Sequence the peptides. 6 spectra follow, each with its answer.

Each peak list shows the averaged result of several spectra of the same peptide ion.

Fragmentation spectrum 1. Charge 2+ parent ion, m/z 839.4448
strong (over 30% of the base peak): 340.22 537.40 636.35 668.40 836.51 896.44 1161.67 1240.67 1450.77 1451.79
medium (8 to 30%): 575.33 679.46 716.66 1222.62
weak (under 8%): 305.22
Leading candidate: NLPIETNIMDL[+6.0201]EAAK
ID confidence: 0.90
From protein: Alanine--tRNA ligase (alaS, P00957)
Identified fragments: {"537.40": "y5", "668.40": "b6", "896.44": "y8", "1222.62": "y11-18", "1240.67": "y11", "1450.77": "y13", "1451.79": "y13 isotope"}

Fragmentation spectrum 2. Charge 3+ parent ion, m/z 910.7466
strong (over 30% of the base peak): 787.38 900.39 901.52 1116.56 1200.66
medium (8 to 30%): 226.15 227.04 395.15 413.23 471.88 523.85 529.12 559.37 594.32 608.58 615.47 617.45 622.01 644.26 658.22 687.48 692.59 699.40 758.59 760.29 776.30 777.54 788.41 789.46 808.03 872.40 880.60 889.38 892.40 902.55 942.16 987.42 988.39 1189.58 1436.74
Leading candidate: AHEGSTGFIPAGMDGN[+0.9840]AEVIGAYAWAH
ID confidence: 0.90
From protein: Phosphopentomutase (deoB, P0A6K6)
Identified fragments: {"395.15": "b4", "413.23": "y3", "594.32": "y11^2", "787.38": "b8", "808.03": "b17^2", "872.40": "b18^2 or a9", "900.39": "b9", "901.52": "b9 isotope", "987.42": "y9", "1116.56": "y10"}

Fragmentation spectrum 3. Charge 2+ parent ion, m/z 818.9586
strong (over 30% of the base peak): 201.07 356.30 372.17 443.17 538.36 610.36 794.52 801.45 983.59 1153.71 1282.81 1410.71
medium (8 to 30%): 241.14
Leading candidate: ILEEAVSTALEL[+6.0201]ASGK
ID confidence: 0.90
From protein: Metalloprotease PmbA (pmbA, P0AFK0)
Identified fragments: {"356.30": "b3", "538.36": "b5-18", "610.36": "y6", "794.52": "y8", "1410.71": "y14"}

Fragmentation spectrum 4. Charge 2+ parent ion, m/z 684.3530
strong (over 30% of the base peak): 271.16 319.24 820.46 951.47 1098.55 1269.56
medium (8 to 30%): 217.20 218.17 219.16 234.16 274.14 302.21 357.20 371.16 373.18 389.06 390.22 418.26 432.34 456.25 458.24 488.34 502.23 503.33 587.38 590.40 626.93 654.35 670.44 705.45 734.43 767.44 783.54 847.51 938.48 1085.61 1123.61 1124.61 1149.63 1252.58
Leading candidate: LMGAEVIPVHSGSA
ID confidence: 0.90
Also possible: FASSQLM[+15.9949]VEAIR (prob. 0.05)
More than one sequence is compatible with the scan.
From protein: Tryptophan synthase beta chain (trpB, P0A879)
Identified fragments (best match): {"217.20": "a2", "234.16": "y3", "274.14": "a3", "302.21": "b3", "373.18": "b4", "458.24": "y5", "502.23": "b5", "654.35": "y7", "767.44": "y8", "1123.61": "y12", "1124.61": "y12 isotope"}

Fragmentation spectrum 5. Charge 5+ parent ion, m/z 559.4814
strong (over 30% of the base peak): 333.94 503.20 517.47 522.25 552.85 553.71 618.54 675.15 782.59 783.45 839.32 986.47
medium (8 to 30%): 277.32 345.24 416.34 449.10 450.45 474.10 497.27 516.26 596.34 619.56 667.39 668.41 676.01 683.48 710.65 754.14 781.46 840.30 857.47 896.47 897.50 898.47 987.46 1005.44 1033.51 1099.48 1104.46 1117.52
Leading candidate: ELSHFAN[+0.9840]GFLIGSALMAHDDLHAAVR
ID confidence: 0.99
From protein: Tryptophan biosynthesis protein TrpCF (trpC, P00909)
Identified fragments: {"277.32": "y5^2", "333.94": "y6^2", "345.24": "y3", "416.34": "y4", "474.10": "y13^3", "503.20": "y14^3 or b9^2", "517.47": "y9^2", "522.25": "y15^3", "552.85": "y10^2", "596.34": "b5-18", "618.54": "y11^2", "667.39": "b6-18", "668.41": "b6-18 isotope", "675.15": "y12^2", "710.65": "y13^2", "754.14": "y14^2", "781.46": "y7", "782.59": "y15^2", "839.32": "y16^2", "857.47": "b8", "896.47": "y8", "897.50": "y8 isotope", "986.47": "b9-18", "1033.51": "y9", "1117.52": "b10"}

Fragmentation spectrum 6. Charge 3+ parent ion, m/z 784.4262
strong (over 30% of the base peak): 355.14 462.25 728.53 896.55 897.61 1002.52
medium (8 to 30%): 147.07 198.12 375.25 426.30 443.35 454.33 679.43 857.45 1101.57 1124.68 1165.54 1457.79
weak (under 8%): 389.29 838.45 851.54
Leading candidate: LQLAM[+15.9949]PLLPQEVQQQGVSVEK
ID confidence: 0.90
From protein: Multidrug efflux pump subunit AcrB (acrB, P31224)
Identified fragments: {"147.07": "y1", "355.14": "b3", "375.25": "y3", "426.30": "b4", "462.25": "y4", "728.53": "y13^2", "857.45": "y8-17", "896.55": "b8", "897.61": "b8 isotope", "1002.52": "y9", "1101.57": "y10"}

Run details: Organism: Escherichia coli. Peptides were fragmented with HCD. Fragment tolerance: 0.5 m/z.